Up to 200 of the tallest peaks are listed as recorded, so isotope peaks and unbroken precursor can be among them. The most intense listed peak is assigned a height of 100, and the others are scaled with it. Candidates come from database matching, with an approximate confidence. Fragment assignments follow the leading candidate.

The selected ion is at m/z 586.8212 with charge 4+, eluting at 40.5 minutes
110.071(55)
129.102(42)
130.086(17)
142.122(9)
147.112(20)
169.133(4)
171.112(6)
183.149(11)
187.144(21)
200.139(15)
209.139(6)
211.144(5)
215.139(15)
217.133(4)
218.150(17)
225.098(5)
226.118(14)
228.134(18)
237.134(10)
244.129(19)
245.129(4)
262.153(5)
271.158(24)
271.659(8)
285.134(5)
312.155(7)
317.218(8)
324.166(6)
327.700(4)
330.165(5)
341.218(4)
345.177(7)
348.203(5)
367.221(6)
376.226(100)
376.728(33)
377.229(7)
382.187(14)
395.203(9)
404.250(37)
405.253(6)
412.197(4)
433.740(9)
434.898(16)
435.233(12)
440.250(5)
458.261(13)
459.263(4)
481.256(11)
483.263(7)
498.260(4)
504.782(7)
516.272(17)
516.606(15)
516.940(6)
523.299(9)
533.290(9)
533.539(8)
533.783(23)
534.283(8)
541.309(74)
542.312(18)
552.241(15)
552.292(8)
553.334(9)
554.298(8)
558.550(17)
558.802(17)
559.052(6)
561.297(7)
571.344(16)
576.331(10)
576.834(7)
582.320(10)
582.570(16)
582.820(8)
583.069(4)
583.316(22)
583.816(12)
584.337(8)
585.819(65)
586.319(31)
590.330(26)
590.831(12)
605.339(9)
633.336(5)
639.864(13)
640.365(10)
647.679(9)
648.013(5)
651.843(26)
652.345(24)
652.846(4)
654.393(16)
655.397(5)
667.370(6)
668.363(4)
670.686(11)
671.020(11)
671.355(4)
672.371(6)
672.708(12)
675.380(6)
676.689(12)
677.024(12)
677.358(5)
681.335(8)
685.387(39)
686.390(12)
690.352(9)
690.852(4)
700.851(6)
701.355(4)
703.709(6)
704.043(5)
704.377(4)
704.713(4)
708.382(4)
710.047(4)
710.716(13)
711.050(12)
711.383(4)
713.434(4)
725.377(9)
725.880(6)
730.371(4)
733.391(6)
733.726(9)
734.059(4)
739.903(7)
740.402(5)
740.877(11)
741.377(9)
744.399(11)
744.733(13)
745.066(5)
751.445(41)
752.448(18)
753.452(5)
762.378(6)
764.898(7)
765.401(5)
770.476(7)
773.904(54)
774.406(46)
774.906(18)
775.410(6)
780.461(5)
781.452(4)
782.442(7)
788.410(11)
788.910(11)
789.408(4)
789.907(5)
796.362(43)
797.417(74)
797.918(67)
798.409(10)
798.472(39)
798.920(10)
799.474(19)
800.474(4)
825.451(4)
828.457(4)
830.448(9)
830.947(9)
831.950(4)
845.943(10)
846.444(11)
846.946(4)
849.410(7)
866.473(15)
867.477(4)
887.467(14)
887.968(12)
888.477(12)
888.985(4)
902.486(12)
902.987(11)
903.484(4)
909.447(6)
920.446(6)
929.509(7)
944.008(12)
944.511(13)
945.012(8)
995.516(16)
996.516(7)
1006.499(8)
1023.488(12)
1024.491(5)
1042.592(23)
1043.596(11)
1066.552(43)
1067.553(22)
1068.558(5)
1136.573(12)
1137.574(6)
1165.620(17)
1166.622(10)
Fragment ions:
* 147.112 = y1
* 218.150 = y2
* 317.218 = y3
* 404.250 = y4
* 541.309 = y5
* 271.158 = y5 2+
* 654.393 = y6
* 327.700 = y6 2+
* 751.445 = y7
* 376.226 = y7 2+
* 866.473 = y8
* 433.740 = y8 2+
* 995.516 = y9
* 498.260 = y9 2+
* 1066.552 = y10
* 533.783 = y10 2+
* 1165.620 = y11
* 583.316 = y11 2+
* 651.843 = y12 2+
* 434.898 = y12 3+
* 725.377 = y13 2+
* 773.904 = y14 2+
* 516.272 = y14 3+
* 830.448 = y15 2+
* 887.467 = y16 2+
* 944.008 = y17 2+
* 672.371 = y18 3+
* 710.716 = y19 3+
* 533.290 = y19 4+
* 744.399 = y20 3+
* 558.550 = y20 4+
* 215.139 = b2
* 330.165 = b3
* 458.261 = b4
* 571.344 = b5
* 685.387 = b6
* 798.472 = b7
* 1042.592 = b9
* 590.330 = b10 2+
* 639.864 = b11 2+
* 675.380 = b12 2+
* 739.903 = b13 2+
* 797.417 = b14 2+
* 845.943 = b15 2+
* 902.486 = b16 2+
* 647.679 = b17 3+
* 676.689 = b18 3+
* 733.391 = b20 3+
* 129.102 = y1-H2O
* 130.086 = y1-NH3
* 200.139 = y2-H2O
* 523.299 = y5-H2O
* 262.153 = y5-H2O 2+
* 367.221 = y7-H2O 2+
* 764.898 = y14-H2O 2+
* 312.155 = b3-H2O
* 440.250 = b4-H2O
* 553.334 = b5-H2O
* 667.370 = b6-H2O
* 668.363 = b6-NH3
* 780.461 = b7-H2O
* 781.452 = b7-NH3
* 788.410 = b14-H2O 2+
* 187.144 = a2
* 770.476 = a7
* 582.320 = p-H2O 4+
* 582.570 = p-NH3 4+
* 171.112 = VA internal
* 183.149 = IP-CO internal
* 209.139 = HV-CO internal
* 211.144 = IP internal
* 217.133 = PF-CO internal
* 225.098 = HS internal
* 228.134 = IN internal
* 237.134 = HV internal
* 244.129 = DK internal
* 245.129 = PF internal
* 285.134 = FH internal
* 324.166 = HSV internal
* 341.218 = INI internal
* 345.177 = TDK internal
* 348.203 = PLH internal
* 382.187 = PFH internal
* 395.203 = HSVA internal
* 435.233 = PLHS internal
* 481.256 = PFHV internal
* 552.292 = PFHVA internal
* 605.339 = PLHSVA internal
* 681.335 = PFHVAE internal
* 110.071 = Imm-H
* 271.659 = y5 2+ isotope
* 376.728 = y7 2+ isotope
* 377.229 = y7 2+ 2nd isotope
* 405.253 = y4 isotope
* 459.263 = b4 isotope
* 516.606 = y14 3+ isotope
* 516.940 = y14 3+ 2nd isotope
* 533.539 = y19 4+ isotope
* 534.283 = y10 2+ isotope
* 542.312 = y5 isotope
* 558.802 = y20 4+ isotope
* 559.052 = y20 4+ 2nd isotope
* 582.820 = p-NH3 4+ isotope
* 583.069 = p-NH3 4+ 2nd isotope
* 583.816 = y11 2+ isotope
* 590.831 = b10 2+ isotope
* 640.365 = b11 2+ isotope
* 648.013 = b17 3+ isotope
* 652.345 = y12 2+ isotope
* 652.846 = y12 2+ 2nd isotope
* 655.397 = y6 isotope
* 672.708 = y18 3+ isotope
* 677.024 = b18 3+ isotope
* 677.358 = b18 3+ 2nd isotope
* 686.390 = b6 isotope
* 711.050 = y19 3+ isotope
* 711.383 = y19 3+ 2nd isotope
* 725.880 = y13 2+ isotope
* 733.726 = b20 3+ isotope
* 734.059 = b20 3+ 2nd isotope
* 740.402 = b13 2+ isotope
* 744.733 = y20 3+ isotope
* 745.066 = y20 3+ 2nd isotope
* 752.448 = y7 isotope
* 753.452 = y7 2nd isotope
* 765.401 = y14-H2O 2+ isotope
* 774.406 = y14 2+ isotope
* 774.906 = y14 2+ 2nd isotope
* 775.410 = y14 2+ 3rd isotope
* 788.910 = b14-H2O 2+ isotope
* 789.408 = b14-H2O 2+ 2nd isotope
* 789.907 = b14-H2O 2+ 3rd isotope
* 797.918 = b14 2+ isotope
* 799.474 = b7 isotope
* 800.474 = b7 2nd isotope
* 830.947 = y15 2+ isotope
* 846.444 = b15 2+ isotope
* 846.946 = b15 2+ 2nd isotope
* 867.477 = y8 isotope
* 887.968 = y16 2+ isotope
* 888.477 = y16 2+ 2nd isotope
* 888.985 = y16 2+ 3rd isotope
* 902.987 = b16 2+ isotope
* 903.484 = b16 2+ 2nd isotope
* 944.511 = y17 2+ isotope
* 945.012 = y17 2+ 2nd isotope
* 996.516 = y9 isotope
* 1043.596 = b9 isotope
* 1067.553 = y10 isotope
* 1068.558 = y10 2nd isotope
* 1166.622 = y11 isotope
Assignment: LTDKINIPFHVAEDPLHSVAK
Estimated probability: 0.99
Formula: C107H170N28O31 | Error: -1.3 ppm | Backbone bonds with an ion: 20 of 20 | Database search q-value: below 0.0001 | Precursor neutral mass: 2343.256 Da | Order not shown by the fragments: none

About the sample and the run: Sample from Prevotella intermedia ATCC 25611 = DSM 20706. Recorded for this sample: strain: ATCC 25611. Digested with trypsin. The instrument used was Orbitrap Fusion Lumos.